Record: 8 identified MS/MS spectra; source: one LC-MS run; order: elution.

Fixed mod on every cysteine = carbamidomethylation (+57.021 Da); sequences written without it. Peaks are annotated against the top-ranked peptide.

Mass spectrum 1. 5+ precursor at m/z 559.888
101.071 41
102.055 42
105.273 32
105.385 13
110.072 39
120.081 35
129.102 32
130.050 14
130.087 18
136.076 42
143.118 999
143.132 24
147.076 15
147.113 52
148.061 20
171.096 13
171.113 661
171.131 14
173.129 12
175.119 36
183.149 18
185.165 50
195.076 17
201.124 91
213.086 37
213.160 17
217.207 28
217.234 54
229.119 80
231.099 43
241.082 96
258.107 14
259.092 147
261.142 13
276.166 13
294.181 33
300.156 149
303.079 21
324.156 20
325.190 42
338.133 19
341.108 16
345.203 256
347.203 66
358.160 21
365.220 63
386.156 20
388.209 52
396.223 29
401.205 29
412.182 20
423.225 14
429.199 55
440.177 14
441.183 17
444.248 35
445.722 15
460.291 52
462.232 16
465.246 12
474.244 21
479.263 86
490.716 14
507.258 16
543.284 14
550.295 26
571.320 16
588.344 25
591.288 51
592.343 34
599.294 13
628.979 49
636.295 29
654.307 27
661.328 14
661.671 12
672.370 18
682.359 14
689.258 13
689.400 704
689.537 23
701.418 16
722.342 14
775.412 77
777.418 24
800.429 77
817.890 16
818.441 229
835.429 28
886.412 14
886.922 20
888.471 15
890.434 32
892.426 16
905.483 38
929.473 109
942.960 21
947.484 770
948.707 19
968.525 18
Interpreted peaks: y1 +R = 175.119, y2 +T = 276.166, y3 +A = 347.203, y4 +L = 460.291, y5 +Q = 588.344, b8^2+ = 441.183, b9^2+ +V = 490.716, b14^2+ = 817.890, b15^2+ +H = 886.412, b15^3+ = 591.288, b16^2+ +L = 942.960, b16^3+ = 628.979, b17^3+ +P = 661.328, y5-NH3 = 571.320, y14-NH3^2+ = 818.441, imm. Q = 101.071, imm. E = 102.055, imm. H = 110.072, imm. Y = 136.076
ID: GCGPEKDHVYLQLHHLPPEQLATR
Probability correct: 90%
Backbone bonds with an ion: 11 of 23; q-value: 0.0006
Probably mixed in: AVEEPLNAFK (2+, m/z 559.30): y1 = 147.113, b2 = 171.113, y2 = 294.181, b3 = 300.156, y3 = 365.220, b4 = 429.199, y4 = 479.263, y5 = 592.343, y6 = 689.400, y8 = 947.484

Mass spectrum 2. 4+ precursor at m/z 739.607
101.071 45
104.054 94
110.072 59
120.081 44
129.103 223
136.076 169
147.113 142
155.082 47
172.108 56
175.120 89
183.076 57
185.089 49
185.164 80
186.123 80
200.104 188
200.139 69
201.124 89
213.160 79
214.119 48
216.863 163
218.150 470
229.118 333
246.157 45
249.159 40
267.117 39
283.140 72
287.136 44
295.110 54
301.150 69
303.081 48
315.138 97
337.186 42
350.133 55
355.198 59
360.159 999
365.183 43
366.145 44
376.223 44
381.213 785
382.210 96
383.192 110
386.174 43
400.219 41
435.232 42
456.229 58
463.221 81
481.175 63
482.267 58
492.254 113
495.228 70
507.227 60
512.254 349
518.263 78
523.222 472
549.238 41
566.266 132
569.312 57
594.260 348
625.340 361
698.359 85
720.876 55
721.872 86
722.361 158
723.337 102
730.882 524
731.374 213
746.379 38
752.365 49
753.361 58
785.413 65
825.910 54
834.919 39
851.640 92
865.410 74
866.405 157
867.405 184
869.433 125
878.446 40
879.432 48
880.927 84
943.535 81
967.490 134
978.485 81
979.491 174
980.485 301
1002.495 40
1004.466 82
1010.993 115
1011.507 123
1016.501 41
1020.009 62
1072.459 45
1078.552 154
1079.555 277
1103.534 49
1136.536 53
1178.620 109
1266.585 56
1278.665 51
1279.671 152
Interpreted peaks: y1 +K = 147.113, y7^2+ = 381.213, y14^2+ = 720.876, y16^2+ +PM = 834.919, y17^2+ +S = 878.446, y20^2+ +PSV = 1020.009, b2 +NV = 214.119, y1-H2O = 129.103, y16-H2O^2+ = 825.910, y17-H2O^2+ = 869.433, y20-H2O^2+ = 1010.993, y20-NH3^2+ = 1011.507, b25-H2O^2+ = 1266.585, a2 = 186.123, a3 = 301.150, imm. Q = 101.071, imm. M = 104.054, imm. H = 110.072
ID: NVDSSPETSPSVSPMPHSSSIANLQTASK
Probability correct: 85%
Backbone bonds with an ion: 7 of 28; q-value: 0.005
Probably mixed in: QATVVLNCVGPYR (2+, m/z 738.89): y1 = 175.120, b2 = 200.104, b4 = 400.219, y3 = 435.232, y4 = 492.254, y8 = 978.485

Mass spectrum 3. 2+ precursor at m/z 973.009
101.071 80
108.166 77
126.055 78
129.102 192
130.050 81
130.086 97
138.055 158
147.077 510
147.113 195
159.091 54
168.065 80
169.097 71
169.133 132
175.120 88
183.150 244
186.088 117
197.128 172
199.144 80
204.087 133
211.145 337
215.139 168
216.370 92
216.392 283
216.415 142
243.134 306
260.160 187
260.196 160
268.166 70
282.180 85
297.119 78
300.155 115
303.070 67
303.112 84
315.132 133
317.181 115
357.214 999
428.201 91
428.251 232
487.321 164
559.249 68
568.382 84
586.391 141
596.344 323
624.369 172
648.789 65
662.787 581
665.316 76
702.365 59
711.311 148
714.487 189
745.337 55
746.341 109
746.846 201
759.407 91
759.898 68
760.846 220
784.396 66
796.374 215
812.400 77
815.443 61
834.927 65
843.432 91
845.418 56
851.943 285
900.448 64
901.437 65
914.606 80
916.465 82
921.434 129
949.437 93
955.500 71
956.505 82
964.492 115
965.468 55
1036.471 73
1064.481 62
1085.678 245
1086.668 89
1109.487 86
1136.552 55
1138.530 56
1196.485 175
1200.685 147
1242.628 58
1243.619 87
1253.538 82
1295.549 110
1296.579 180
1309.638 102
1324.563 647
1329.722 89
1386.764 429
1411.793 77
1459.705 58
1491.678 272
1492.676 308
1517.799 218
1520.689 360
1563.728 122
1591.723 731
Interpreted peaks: y1 +K = 147.113, y2 +I = 260.196, y4 +NL = 487.321, y5 +V = 586.391, y6 +K = 714.487, y8 +SI = 914.606, y10 +GN = 1085.678, y11 +D = 1200.685, y12 +E = 1329.722, y13 +G = 1386.764, y14 +M = 1517.799, y14^2+ = 759.407, y16^2+ +GQ = 851.943, y17^2+ +E = 916.465, b2 +LE = 243.134, b3 +G = 300.155, b5 +QM = 559.249, y1-H2O = 129.102, y1-NH3 = 130.086, y16-NH3^2+ = 843.432, a2 = 215.139, parent-NH3^2+ = 964.492, int(EGQ-H2O) = 297.119, int(EGQ) = 315.132, imm. Q = 101.071
ID: LEGQMGEDGNSIKVNLIK
Probability correct: 99%
Backbone bonds with an ion: 14 of 17; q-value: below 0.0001

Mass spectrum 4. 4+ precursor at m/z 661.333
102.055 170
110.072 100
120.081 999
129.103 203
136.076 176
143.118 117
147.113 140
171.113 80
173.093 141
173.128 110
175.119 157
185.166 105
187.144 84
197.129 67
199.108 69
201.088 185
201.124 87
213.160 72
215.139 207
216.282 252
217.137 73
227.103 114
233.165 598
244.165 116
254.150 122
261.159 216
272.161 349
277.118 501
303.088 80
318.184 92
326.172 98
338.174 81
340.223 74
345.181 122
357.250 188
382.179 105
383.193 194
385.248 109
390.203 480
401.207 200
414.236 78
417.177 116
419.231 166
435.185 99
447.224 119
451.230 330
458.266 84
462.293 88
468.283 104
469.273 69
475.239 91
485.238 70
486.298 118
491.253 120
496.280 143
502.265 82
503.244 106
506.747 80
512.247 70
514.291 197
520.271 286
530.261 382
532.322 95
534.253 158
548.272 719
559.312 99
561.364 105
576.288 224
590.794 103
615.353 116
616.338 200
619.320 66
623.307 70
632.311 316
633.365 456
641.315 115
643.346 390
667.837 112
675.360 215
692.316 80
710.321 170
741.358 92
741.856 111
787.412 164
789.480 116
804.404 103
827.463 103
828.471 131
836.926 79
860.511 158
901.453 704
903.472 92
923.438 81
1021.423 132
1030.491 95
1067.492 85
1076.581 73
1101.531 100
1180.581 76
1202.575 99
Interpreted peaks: y1 +R = 175.119, y3 +YH = 475.239, y4 +T = 576.288, y5 +V = 675.360, y6 +E = 804.404, y7 +P = 901.453, y7^2+ = 451.230, y8 +E = 1030.491, y9 +A = 1101.531, y10 +T = 1202.575, y14^2+ = 836.926, b2 +FI = 261.159, y8-H2O^2+ = 506.747, a2 = 233.165, int(PEV) = 326.172, int(PPYLTA) = 643.346, int(PPNYHT) = 710.321, imm. E = 102.055, imm. H = 110.072, imm. F = 120.081, imm. Y = 136.076
ID: FIPPNYHTPPYLTAEPEVTYHR
Probability correct: 99%
Backbone bonds with an ion: 11 of 21; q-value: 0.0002

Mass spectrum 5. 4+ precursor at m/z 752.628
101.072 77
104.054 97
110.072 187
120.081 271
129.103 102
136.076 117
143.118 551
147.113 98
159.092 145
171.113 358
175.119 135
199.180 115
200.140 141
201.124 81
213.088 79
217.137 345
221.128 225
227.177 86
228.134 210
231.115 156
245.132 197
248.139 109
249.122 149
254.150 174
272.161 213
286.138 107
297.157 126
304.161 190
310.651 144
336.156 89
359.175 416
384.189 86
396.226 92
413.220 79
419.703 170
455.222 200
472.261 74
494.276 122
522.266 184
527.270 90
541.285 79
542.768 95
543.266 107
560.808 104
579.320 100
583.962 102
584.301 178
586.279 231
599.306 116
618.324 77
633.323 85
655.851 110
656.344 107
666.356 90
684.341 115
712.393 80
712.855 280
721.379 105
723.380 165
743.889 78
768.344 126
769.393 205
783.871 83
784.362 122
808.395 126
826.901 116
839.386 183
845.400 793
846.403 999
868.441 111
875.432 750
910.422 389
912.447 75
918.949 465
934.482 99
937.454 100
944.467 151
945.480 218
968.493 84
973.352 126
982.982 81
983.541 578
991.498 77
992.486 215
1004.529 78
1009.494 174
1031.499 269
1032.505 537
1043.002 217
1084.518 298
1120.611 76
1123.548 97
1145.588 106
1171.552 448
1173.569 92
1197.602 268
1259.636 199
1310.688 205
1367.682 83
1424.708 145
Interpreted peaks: y1 +K = 147.113, y6 = 721.379, y7 +F = 868.441, y9 +TD = 1084.518, y9^2+ = 542.768, y10 +I = 1197.602, y10^2+ = 599.306, y11 +I = 1310.688, y11^2+ = 655.851, y12^2+ +I = 712.393, y16^2+ = 934.482, y17^2+ +N = 991.498, y1-H2O = 129.103, y17-NH3^2+ = 982.982, y18-NH3^2+ = 1032.505, b6-H2O^2+ = 310.651, b7-NH3 = 768.344, b7-H2O^2+ = 384.189, b8-NH3 = 839.386, b8-H2O^2+ = 419.703, b9-NH3 = 910.422, b9-H2O^2+ = 455.222, b10-NH3 = 1009.494, b11-NH3 = 1123.548, b15-H2O^2+ = 783.871, b15-NH3^2+ = 784.362, a1 = 101.072, a2 = 248.139, imm. H = 110.072, imm. F = 120.081, y9^2+ isotope = 543.266
ID: QFAGPHFAAVNSNNEIIITDFHNHSVK
Probability correct: 90%
Backbone bonds with an ion: 9 of 26; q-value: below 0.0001
Probably mixed in: MINLSVPDTIDER (2+, m/z 751.88): y1 = 175.119, b2 = 245.132, y2 = 304.161, b3 = 359.175, b4 = 472.261, y5 = 633.323, y7 = 845.400, y8 = 944.467, y9 = 1031.499

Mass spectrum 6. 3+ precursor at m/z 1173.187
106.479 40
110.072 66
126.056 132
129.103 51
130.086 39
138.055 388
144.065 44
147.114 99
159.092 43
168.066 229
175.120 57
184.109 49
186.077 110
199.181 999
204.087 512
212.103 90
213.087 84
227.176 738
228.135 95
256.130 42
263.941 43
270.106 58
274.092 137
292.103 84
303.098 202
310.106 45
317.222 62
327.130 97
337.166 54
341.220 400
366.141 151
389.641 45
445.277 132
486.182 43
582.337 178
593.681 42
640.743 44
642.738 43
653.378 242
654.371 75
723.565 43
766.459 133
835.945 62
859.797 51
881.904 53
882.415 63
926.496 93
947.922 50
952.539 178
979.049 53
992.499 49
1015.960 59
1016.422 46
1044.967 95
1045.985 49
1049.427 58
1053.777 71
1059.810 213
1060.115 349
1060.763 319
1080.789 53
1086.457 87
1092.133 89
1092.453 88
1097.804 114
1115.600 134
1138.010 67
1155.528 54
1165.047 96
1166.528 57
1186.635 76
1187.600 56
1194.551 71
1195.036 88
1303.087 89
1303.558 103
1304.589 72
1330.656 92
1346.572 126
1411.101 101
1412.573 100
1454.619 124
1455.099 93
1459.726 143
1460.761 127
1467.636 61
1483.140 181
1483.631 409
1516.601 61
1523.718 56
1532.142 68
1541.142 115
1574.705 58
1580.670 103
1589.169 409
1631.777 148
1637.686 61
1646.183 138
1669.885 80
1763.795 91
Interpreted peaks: y1 +K = 147.114, y3 +AV = 317.222, y4 +Q = 445.277, y5 +H = 582.337, y6 +A = 653.378, y7 +I = 766.459, y8 +W = 952.539, y9 +Y = 1115.600, y10 +A = 1186.635, y13 +EGS = 1459.726, y15 +GD = 1631.777, y16^2+ +M = 881.904, y18^2+ +HM = 1015.960, y22^2+ = 1194.551, y24^2+ +GC = 1303.087, y25^2+ +S = 1346.572, y26^2+ +E = 1411.101, y27^2+ +S = 1454.619, y28^2+ +G = 1483.140, y30^2+ +PD = 1589.169, y31^2+ +N = 1646.183, b2 +LI = 227.176, b3 +N = 341.220, y1-H2O = 129.103, y1-NH3 = 130.086, y29-NH3^2+ = 1532.142, y30-NH3^2+ = 1580.670, y31-NH3^2+ = 1637.686, b14-H2O = 1412.573, a2 = 199.181, int(NP-CO) = 184.109, int(NP) = 212.103, int(PD) = 213.087, int(IN) = 228.135, int(PDG) = 270.106, int(NPD) = 327.130, int(PDGSE) = 486.182, imm. H = 110.072, imm. W = 159.092, y28^2+ isotope = 1483.631
ID: LINPDGSESGCGGWGHMMGDEGSAYWIAHQAVK
Probability correct: 99%
Backbone bonds with an ion: 21 of 32; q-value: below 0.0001

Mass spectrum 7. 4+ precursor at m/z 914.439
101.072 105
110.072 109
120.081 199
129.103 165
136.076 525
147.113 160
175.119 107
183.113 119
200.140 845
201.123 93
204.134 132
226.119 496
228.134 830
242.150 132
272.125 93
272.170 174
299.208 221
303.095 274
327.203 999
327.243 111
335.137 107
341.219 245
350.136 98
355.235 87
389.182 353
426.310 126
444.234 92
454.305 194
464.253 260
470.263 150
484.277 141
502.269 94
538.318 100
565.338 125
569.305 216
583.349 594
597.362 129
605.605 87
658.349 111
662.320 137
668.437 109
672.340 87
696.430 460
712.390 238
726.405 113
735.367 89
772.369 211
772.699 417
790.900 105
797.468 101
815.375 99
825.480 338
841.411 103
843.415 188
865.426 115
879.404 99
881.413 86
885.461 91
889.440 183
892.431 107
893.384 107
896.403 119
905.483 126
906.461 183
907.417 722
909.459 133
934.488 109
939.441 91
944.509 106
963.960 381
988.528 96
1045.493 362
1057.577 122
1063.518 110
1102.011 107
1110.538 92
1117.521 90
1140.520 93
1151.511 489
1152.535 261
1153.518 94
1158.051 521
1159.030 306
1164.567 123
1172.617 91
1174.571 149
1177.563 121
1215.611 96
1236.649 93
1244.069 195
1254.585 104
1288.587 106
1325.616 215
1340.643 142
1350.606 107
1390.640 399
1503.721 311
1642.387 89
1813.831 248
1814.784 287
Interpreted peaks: y1 +K = 147.113, y2 +G = 204.134, y4 +PY = 464.253, y8 = 896.403, y11 +PTG = 1151.511, y12 +H = 1288.587, y17 = 1813.831, y17^2+ = 907.417, y18^2+ +L = 963.960, y19^2+ +Y = 1045.493, y21^2+ +PQ = 1158.051, y21^3+ = 772.369, b2 +NL = 228.134, b3 +V = 327.203, b7 = 735.367, b13 = 1340.643, y1-H2O = 129.103, y6-NH3 = 662.320, b9-H2O = 889.440, b10-H2O = 988.528, a2 = 200.140, a3 = 299.208, int(TV-H2O) = 183.113, int(TV) = 201.123, int(PQ) = 226.119, int(YGN) = 335.137, int(PQY) = 389.182, int(PQYL) = 502.269, imm. Q = 101.072, imm. H = 110.072, imm. F = 120.081, imm. Y = 136.076, y21^3+ isotope = 772.699
ID: NLVFSSSATVYGNPQYLPLDEAHPTGGCTNPYGK
Probability correct: 90%
Backbone bonds with an ion: 13 of 33; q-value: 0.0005

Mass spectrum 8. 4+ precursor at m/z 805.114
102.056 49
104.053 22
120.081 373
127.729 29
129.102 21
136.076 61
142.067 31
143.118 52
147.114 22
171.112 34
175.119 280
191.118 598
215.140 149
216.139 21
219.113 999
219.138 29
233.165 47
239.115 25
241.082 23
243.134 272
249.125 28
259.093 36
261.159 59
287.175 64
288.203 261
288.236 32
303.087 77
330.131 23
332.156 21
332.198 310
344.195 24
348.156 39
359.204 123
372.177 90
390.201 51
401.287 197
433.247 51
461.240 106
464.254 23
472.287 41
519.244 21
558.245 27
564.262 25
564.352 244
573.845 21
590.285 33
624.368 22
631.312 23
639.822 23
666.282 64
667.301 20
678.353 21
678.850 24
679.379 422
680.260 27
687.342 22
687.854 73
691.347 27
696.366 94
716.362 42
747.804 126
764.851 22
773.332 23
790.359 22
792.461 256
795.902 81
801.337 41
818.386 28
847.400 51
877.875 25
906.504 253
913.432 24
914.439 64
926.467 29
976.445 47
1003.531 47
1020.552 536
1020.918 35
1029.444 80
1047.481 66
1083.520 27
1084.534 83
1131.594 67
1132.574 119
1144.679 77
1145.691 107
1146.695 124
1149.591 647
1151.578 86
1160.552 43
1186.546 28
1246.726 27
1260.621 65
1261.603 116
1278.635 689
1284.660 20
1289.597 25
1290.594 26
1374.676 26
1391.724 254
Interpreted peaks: y1 +R = 175.119, y3 +PS = 359.204, y4 +I = 472.287, y6 +ED = 716.362, y7 +M = 847.400, y8 +E = 976.445, y9 +A = 1047.481, y10 +I = 1160.552, y11 +E = 1289.597, b10^2+ = 558.245, b12^2+ +SE = 666.282, b13^2+ +Y = 747.804, b15^2+ +IF = 877.875, b18^2+ +SSE = 1029.444, b18-NH3^2+ = 1020.918, imm. E = 102.056, imm. M = 104.053, imm. F = 120.081, imm. Y = 136.076, y11 isotope = 1290.594
ID: RTDSTHSSNESEYIFSSEIAEMEDIPSR
Probability correct: 90%
Backbone bonds with an ion: 13 of 27; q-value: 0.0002
Probably mixed in: AFLEENNLDYIIR (2+, m/z 805.42): b2 = 219.113, y2 = 288.203, b3 = 332.198, y3 = 401.287, b4 = 461.240, y4 = 564.352, b5 = 590.285, y5 = 679.379, y6 = 792.461, y7 = 906.504, y8 = 1020.552, y9 = 1149.591, y10 = 1278.635, y11 = 1391.724

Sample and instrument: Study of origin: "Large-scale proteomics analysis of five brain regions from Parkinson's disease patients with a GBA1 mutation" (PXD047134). Source species: Homo sapiens. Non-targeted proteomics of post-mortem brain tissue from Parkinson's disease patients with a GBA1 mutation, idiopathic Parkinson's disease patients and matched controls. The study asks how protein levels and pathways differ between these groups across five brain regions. The sample: material: brain tissue; clinical group: idiopathic Parkinson's disease. Digestion of the proteins employed trypsin. The fragmentation method was HCD, and the measurements were made on Q Exactive HF.